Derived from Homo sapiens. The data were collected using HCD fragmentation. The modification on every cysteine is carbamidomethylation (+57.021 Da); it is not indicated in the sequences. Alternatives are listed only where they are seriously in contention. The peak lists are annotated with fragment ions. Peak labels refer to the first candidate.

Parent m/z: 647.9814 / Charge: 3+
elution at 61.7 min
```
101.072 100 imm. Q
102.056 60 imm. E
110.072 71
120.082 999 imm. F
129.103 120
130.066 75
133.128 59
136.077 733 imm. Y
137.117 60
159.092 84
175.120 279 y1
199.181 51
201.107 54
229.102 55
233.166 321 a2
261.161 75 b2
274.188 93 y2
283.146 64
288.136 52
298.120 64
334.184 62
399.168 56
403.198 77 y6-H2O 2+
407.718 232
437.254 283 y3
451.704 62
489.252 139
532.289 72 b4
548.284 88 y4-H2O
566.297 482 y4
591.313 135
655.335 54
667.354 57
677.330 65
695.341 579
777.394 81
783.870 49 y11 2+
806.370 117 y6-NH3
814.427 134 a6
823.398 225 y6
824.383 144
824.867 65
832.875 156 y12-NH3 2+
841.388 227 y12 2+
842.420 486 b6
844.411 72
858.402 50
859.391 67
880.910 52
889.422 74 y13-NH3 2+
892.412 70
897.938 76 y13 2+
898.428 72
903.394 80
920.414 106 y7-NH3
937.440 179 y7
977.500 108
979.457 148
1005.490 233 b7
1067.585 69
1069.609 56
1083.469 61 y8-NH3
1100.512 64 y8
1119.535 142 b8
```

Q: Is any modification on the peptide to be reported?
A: No modification to report.

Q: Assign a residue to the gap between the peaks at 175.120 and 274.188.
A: A residue mass of 99.068, that of valine (V), matches the observed gap of 99.068.

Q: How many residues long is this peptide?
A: Peptide length = 14 residues.

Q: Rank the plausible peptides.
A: FLDRYFYNQEEYVR
Probability correct: 0.99